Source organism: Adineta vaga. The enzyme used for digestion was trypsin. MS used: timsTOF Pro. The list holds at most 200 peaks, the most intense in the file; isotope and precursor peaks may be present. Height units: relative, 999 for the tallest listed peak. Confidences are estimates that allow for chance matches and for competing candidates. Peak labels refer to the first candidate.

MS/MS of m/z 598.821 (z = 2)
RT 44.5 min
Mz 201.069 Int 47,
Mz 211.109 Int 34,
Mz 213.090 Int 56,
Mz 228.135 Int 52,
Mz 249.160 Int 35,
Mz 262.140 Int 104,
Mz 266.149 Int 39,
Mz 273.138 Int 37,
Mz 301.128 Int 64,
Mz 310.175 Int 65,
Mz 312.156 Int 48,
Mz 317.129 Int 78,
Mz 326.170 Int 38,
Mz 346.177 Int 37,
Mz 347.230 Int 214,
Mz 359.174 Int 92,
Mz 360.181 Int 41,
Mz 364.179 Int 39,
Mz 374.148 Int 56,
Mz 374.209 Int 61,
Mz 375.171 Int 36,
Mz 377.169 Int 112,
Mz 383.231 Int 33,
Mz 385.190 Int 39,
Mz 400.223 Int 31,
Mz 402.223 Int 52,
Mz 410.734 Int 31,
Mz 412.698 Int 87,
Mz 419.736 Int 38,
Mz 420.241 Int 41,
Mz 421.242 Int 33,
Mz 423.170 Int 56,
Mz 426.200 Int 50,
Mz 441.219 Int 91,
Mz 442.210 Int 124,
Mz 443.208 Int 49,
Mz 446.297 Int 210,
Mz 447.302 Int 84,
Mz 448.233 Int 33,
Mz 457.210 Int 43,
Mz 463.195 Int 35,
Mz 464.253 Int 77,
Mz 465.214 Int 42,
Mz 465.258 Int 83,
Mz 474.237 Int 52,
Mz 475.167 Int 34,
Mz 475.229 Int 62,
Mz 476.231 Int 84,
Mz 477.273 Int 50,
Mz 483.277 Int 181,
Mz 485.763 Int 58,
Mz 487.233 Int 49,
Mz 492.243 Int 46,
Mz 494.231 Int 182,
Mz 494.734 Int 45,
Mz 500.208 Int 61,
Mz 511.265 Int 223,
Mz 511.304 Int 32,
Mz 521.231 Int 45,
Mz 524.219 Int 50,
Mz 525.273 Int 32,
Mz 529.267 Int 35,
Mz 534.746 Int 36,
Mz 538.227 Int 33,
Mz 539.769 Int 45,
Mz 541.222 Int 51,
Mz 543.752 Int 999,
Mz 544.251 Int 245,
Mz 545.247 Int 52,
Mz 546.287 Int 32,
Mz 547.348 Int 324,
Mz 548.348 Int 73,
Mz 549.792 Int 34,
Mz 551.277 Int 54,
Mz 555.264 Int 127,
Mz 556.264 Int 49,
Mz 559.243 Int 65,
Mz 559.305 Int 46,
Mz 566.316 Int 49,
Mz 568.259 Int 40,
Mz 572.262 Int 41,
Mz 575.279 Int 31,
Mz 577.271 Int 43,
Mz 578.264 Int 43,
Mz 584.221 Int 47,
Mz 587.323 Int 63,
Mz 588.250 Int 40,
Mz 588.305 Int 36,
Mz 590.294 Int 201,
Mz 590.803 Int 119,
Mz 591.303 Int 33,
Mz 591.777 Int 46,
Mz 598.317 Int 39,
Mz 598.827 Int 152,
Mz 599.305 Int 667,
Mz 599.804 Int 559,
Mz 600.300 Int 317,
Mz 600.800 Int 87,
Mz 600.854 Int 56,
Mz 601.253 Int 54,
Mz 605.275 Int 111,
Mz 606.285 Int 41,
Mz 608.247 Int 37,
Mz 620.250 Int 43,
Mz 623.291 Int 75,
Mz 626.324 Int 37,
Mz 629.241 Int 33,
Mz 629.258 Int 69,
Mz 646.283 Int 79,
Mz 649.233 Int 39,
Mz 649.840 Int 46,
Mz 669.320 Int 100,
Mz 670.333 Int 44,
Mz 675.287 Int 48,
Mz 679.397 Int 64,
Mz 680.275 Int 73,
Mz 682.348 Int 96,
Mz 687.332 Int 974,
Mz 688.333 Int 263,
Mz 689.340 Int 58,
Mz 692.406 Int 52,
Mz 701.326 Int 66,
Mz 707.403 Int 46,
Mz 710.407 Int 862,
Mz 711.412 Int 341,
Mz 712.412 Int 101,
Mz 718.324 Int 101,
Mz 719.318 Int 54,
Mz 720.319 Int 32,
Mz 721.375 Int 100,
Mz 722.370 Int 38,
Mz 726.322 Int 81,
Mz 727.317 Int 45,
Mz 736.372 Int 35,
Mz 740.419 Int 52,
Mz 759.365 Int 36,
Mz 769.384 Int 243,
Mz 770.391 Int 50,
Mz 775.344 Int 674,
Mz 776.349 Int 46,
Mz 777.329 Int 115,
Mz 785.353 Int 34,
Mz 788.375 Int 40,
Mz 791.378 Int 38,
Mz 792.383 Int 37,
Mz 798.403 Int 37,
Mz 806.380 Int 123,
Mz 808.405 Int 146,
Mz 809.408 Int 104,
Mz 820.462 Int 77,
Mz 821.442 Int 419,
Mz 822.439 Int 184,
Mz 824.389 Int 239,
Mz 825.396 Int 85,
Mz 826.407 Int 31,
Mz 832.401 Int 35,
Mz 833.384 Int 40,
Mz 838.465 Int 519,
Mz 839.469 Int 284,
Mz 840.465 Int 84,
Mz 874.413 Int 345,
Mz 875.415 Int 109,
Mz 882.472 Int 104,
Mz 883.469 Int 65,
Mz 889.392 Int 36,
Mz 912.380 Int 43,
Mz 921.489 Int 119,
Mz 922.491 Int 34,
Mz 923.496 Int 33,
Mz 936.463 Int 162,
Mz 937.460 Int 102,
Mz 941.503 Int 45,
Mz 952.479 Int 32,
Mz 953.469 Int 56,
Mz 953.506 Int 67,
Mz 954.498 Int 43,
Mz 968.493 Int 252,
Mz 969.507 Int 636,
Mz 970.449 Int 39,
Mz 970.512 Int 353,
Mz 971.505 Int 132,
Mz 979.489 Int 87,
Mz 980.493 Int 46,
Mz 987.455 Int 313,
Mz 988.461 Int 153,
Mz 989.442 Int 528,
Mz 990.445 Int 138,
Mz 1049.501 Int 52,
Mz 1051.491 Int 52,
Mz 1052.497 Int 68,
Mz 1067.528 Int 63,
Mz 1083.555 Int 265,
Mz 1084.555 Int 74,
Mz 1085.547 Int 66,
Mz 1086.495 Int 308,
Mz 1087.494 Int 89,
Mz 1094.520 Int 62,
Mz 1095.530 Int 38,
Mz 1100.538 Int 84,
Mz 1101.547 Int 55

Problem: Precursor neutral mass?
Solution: It is 1195.627 Da, since (m/z − 1.00728) × 2 gives that value.

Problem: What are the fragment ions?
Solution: y3 +LSK = 347.230, y4 +V = 446.297, y5 +T = 547.348, y6 +Y = 710.407, y7 +Q = 838.465, y7++ = 419.736, y8 +M = 969.507, y9 +N = 1083.555, b2 +LN = 228.135, b3 +M = 359.174, b4 +Q = 487.233, y6-H2O = 692.406, y7-H2O = 820.462, y7-NH3 = 821.442, y7-H2O++ = 410.734, y8-NH3 = 952.479, b2-NH3 = 211.109, b7-H2O = 832.401, b7-NH3 = 833.384, int NMQ = 374.148, int MQY = 423.170, int YTVL = 477.273, int QYTV = 492.243, int MQYT = 524.219, b3 isotope = 360.181, y4 isotope = 447.302, y5 isotope = 548.348, y6 isotope = 711.412, y6 2nd isotope = 712.412, y7-NH3 isotope = 822.439, y7 isotope = 839.469, y7 2nd isotope = 840.465, y8 isotope = 970.512, y9 isotope = 1084.555

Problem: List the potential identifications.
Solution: {"LNMQYTVLSK": "99%"}

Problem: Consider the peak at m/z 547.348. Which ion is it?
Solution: m/z: 547.348 | Ion: y5 | Description: the last 5 residues (TVLSK), charge 1+

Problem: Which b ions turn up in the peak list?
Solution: b2, b3 and b4.

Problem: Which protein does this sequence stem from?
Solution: Bifunctional glutamate/proline--tRNA ligase (EDS130_LOCUS3744, A0A813RCV0, Adineta ricciae), residues 262 to 271 (not unique: other genes encoding it, 10).

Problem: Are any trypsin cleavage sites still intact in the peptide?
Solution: None present.